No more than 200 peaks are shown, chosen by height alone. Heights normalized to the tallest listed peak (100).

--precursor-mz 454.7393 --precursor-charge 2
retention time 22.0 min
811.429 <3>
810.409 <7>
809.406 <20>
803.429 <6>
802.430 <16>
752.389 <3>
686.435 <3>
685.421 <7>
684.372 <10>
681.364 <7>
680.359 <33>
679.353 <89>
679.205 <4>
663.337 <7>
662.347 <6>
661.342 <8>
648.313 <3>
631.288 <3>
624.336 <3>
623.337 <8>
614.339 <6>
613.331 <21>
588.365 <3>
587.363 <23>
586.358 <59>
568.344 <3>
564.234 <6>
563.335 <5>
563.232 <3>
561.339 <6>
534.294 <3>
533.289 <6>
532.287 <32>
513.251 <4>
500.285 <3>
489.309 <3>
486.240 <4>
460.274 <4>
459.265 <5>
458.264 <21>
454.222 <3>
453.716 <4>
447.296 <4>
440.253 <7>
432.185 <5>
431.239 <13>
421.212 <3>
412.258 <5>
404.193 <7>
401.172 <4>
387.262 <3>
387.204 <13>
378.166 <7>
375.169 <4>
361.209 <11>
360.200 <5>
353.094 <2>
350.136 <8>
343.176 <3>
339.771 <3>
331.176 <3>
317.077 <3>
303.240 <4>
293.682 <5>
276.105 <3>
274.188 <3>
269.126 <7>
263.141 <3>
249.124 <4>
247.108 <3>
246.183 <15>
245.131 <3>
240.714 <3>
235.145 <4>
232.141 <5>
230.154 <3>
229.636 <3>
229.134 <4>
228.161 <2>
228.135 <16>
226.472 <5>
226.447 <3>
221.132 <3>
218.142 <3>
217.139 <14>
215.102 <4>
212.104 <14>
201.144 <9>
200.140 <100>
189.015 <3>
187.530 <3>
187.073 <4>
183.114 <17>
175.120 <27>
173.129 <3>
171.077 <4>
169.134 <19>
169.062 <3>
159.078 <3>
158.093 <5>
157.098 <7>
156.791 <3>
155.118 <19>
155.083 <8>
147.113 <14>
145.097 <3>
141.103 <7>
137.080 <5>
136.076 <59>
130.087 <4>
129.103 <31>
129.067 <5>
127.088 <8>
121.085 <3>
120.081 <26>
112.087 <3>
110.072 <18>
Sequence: VGEYVDVK
How sure: highly likely
Modifications: none
Molecular formula: C41H65N9O14
Error: -1.2 ppm
Cleavages seen: 6 of 7
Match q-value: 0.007
Order not fixed by the main ion series: Y4-V5
Marked peaks:
mz,ion
147.113,y(1)+
246.183,y(2)+
361.209,y(3)+
623.337,y(5)+
752.389,y(6)+
809.406,y(7)+
157.098,b(2)+
130.087,y(1)-NH3+
129.103,a(2)+
136.076,imm. Y
137.080,imm. Y isotope
624.336,y(5)+ isotope
810.409,y(7)+ isotope

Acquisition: Protein cleavage by trypsin. Fragmentation was done with HCD.